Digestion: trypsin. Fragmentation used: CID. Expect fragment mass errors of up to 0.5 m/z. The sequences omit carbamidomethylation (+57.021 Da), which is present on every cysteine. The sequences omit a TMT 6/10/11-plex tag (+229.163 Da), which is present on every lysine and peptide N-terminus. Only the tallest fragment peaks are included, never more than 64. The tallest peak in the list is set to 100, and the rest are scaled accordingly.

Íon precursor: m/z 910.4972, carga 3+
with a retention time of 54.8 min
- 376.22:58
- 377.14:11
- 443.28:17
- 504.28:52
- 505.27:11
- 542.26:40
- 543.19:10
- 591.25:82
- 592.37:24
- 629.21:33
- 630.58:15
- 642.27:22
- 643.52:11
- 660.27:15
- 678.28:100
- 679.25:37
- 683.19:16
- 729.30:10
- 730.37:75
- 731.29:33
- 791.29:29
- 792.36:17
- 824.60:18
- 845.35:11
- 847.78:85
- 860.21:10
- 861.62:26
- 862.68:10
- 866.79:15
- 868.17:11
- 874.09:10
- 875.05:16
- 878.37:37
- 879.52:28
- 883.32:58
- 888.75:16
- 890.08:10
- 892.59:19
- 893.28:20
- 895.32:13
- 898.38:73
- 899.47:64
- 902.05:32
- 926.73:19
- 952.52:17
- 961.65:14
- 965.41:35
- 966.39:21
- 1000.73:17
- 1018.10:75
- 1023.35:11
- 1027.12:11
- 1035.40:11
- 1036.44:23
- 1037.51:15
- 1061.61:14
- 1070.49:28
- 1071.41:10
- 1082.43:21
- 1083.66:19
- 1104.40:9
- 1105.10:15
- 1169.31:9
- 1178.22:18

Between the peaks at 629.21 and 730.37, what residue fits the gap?
For a gap of 101.16, the match is threonine (T), with residue mass 101.05.

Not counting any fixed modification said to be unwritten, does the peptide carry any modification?
Negative.

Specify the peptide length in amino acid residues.
Its length is 23 residues.

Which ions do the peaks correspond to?
376.22 [y1 +K], 504.28 [y2 +Q], 591.25 [y3 +S], 678.28 [y4 +S], 878.37 [y6 +SL], 965.41 [y7 +S], 1036.44 [y8 +A], 824.60 [y14^2], 868.17 [y15^2 +S], 1000.73 [y18^2 +PAP], 443.28 [b2 +NV], 542.26 [b3 +V], 629.21 [b4 +S], 730.37 [b5 +T], 898.38 [b7 +PA], 1082.43 [b9 +PS], 847.78 [b15^2], 883.32 [b16^2 +A], 1070.49 [b20^2], 660.27 [y4-H2O], 683.19 [b12^2 or y11^2], 791.29 [y5 or b14^2], 377.14 [y1 13C], 505.27 [y2 13C], 543.19 [b3 13C], 592.37 [y3 13C], 679.25 [y4 13C], 731.29 [b5 13C], 966.39 [y7 13C], 1037.51 [y8 13C]

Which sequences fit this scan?
NVVSTPAPSPDASQLASSLSSQK
Confidence in the match: firm, 99%

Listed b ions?
b2, b3, b4, b5, b7, b9, b15, b16 and b20.

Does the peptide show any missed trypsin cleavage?
None.